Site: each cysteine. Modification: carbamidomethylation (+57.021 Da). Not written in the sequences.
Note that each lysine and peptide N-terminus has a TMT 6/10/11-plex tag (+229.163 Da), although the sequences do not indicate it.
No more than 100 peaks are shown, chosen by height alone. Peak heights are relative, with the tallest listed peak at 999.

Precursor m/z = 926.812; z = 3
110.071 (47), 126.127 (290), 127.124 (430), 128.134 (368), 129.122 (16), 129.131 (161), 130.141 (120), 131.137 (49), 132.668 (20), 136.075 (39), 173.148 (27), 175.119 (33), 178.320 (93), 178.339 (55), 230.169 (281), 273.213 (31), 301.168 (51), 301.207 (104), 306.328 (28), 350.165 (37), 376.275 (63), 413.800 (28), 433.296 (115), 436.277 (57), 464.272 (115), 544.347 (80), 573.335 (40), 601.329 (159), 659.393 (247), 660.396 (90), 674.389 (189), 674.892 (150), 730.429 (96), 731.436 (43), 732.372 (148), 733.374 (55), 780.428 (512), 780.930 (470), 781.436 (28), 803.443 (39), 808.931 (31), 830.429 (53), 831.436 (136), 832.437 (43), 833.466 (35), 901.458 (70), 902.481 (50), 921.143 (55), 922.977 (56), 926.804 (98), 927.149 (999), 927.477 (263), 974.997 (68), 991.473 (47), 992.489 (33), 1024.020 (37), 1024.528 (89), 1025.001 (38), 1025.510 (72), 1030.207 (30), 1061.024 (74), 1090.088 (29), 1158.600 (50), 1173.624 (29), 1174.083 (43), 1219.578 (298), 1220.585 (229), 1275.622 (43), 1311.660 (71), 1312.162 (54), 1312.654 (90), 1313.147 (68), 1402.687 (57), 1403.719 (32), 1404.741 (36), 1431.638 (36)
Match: AYHMVCLDPDMEKAPEGK, probability 99%
Molecular formula: C113[13C]12H199N26[15N]3O35S3
Explained intensity: 67%
Source protein: Chromodomain-helicase-DNA-binding protein 4 (CHD4, Q14839)
Location: 391-408
Organism: Homo sapiens
Observed mass: 2777.414 Da
Identified fragments: 110.071 (imm H); 126.127 (tag reporter); 127.124 (tag reporter); 128.134 (tag reporter); 129.131 (tag reporter); 130.141 (tag reporter); 131.137 (tag reporter); 136.075 (imm Y); 230.169 (intact tag); 273.213 (a1+); 301.168 (b3++); 301.207 (b1+); 376.275 (y1+); 433.296 (y2+); 436.277 (a2+); 464.272 (b2+); 544.347 (y6++); 573.335 (a3+); 601.329 (b3+); 659.393 (y4+); 660.396 (y4+ isotope); 674.389 (y8++); 674.892 (y8++ isotope); 730.429 (y5+); 731.436 (y5+ isotope); 732.372 (b4+); 733.374 (int. DMEK); 780.428 (y10++); 780.930 (y10++ isotope); 781.436 (y10++ 2nd isotope); 803.443 (a5+); 830.429 (int. PDMEK); 831.436 (b5+); 832.437 (b5+ isotope); 901.458 (int. PDMEKA); 921.143 (prec-NH3+++); 991.473 (b6+); 1025.001 (b13++); 1025.510 (b13++ isotope); 1219.578 (b8+); 1220.585 (b8+ isotope)

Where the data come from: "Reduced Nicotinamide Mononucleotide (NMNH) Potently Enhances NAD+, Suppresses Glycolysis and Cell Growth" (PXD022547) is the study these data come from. The biological source of the sample is Homo sapiens. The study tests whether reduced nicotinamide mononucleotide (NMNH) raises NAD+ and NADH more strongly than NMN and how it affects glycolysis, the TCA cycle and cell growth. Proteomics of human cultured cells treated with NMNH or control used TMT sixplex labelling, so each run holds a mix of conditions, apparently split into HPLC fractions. The sample: material: cultured cells. Proteins were cut into peptides with trypsin. Tandem mass spectra were obtained on Orbitrap Fusion Lumos by means of HCD fragmentation.